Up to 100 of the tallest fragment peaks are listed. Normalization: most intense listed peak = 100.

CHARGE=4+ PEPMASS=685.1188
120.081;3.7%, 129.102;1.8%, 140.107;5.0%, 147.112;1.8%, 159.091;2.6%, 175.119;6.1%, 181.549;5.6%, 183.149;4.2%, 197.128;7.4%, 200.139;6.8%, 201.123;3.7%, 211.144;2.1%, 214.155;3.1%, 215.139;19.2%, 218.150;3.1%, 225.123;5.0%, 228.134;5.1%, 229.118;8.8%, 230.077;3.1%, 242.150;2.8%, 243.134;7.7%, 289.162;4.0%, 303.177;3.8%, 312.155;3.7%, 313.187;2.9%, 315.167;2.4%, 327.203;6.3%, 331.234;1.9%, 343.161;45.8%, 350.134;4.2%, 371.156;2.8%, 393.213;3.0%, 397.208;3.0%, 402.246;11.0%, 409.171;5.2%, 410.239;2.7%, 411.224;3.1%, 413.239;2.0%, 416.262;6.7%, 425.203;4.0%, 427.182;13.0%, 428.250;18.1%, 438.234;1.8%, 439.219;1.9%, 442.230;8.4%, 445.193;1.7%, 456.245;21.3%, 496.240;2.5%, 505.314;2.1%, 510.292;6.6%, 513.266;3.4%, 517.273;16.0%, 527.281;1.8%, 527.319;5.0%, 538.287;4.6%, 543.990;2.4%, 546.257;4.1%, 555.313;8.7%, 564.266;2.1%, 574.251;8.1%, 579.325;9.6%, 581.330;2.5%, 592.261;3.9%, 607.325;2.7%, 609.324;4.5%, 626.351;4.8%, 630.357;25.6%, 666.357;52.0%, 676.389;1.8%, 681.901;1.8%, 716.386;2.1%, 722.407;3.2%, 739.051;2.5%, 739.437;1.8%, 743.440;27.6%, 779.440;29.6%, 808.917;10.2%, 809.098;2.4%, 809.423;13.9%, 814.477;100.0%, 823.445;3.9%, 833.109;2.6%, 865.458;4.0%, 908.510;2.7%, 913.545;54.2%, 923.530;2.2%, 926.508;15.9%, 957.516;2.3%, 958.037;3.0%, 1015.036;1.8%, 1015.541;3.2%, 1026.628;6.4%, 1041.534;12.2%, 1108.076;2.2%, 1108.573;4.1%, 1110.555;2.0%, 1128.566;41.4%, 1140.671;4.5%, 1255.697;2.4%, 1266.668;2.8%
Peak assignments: 147.112 = y1 | 218.150 = y2 | 331.234 = y3 | 923.530 = y8 | 808.917 = y14²⁺ | 865.458 = y15²⁺ | 957.516 = y16²⁺ | 1015.036 = y17²⁺ | 1108.076 = y18²⁺ | 739.051 = y18³⁺ | 809.098 = y20³⁺ | 242.150 = b2 | 313.187 = b3 | 410.239 = b4 | 129.102 = y1-H2O | 200.139 = y2-H2O | 201.123 = y2-NH3 | 225.123 = b2-NH3 | 393.213 = b4-NH3 | 505.314 = b5-H2O | 214.155 = a2 | 159.091 = W immonium | 809.423 = y14²⁺ 13C | 1015.541 = y17²⁺ 13C | 1108.573 = y18²⁺ 13C
Rank 1: QLAPIWDK[+56.0262]LGETYKDHENIVIAK
Confidence: 0.40
Observed mass: 2736.446 Da

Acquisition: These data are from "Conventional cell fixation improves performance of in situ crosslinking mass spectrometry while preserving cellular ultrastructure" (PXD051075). Organisms in this study: Escherichia coli and Homo sapiens. Experimental condition: strain: A549; material: cells; treatment: no fixation; dose: 1 mM labeling reagent; time: 30 min labeling; medium: Ham's F-12K with 10% FBS. The digesting enzyme was trypsin. Peptides were fragmented with HCD and the spectra were recorded on Orbitrap Eclipse.